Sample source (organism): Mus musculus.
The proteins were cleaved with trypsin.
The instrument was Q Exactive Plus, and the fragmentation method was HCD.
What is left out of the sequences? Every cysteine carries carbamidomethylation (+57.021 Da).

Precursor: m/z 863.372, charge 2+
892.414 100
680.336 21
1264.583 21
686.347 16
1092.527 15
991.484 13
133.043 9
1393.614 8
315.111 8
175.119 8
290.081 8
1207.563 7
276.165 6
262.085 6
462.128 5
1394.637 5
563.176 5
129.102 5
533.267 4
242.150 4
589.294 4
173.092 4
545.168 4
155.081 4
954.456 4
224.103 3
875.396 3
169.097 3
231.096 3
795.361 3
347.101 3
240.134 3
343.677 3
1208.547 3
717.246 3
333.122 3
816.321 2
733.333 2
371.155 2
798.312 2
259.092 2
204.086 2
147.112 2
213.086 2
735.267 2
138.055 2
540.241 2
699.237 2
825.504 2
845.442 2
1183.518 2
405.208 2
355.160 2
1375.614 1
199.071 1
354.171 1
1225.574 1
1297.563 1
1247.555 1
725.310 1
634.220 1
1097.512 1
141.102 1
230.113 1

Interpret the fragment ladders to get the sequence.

From precursor m/z 863.372 and charge 2+, the neutral mass comes to 1724.729 Da.

y series, C-terminal residue first, counted from water plus a proton (19.018):
y1 175.119: +156.101 = R
y2 276.165: +101.046 = T
y3 405.208: +129.043 = E
y4 533.267: +128.059 = Q
y5 680.336: +147.069 = F
y6 795.361: +115.025 = D
y7 892.414: +97.053 = P
y8 991.484: +99.070 = V
y9 1092.527: +101.043 = T
y10 1207.563: +115.036 = D
y11 1264.583: +57.020 = G
y12 1393.614: +129.031 = E
Last y -> MH+ (whole peptide): 332.12 = a stretch of undetermined residues

Reading from the N-terminal end, the b series starts at a proton (1.007):
b2 173.092: +172.085 = tentatively A + T, order unknown
b3 333.122: +160.030 = C(+57.02)
b 634.220: +301.098 = tentatively D + W, order unknown
b 735.267: +101.047 = T

Partial sequence: [172.085]CEGDTVPDFQETR.

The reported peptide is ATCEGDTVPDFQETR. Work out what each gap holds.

172.085 Da is AT, whose residues add up to 172.085.
The peptide's calculated mass is 1724.731 Da.

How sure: 99%
Peak annotations:
133.04	imm. C(cam)
155.08	b2-H2O
173.09	b2
175.12	y1
213.09	int PD
231.10	int ET
262.09	int TC
276.17	y2
290.08	int CE
315.11	b3-H2O
333.12	b3
347.10	int CEG
405.21	y3
462.13	int CEGD
533.27	y4
634.22	b6
680.34	y5
717.25	b7-H2O
735.27	b7
795.36	y6
816.32	b8-H2O
875.40	y7-NH3
892.41	y7
991.48	y8
1092.53	y9
1207.56	y10
1247.56	y11-NH3
1264.58	y11
1375.61	y12-H2O
1393.61	y12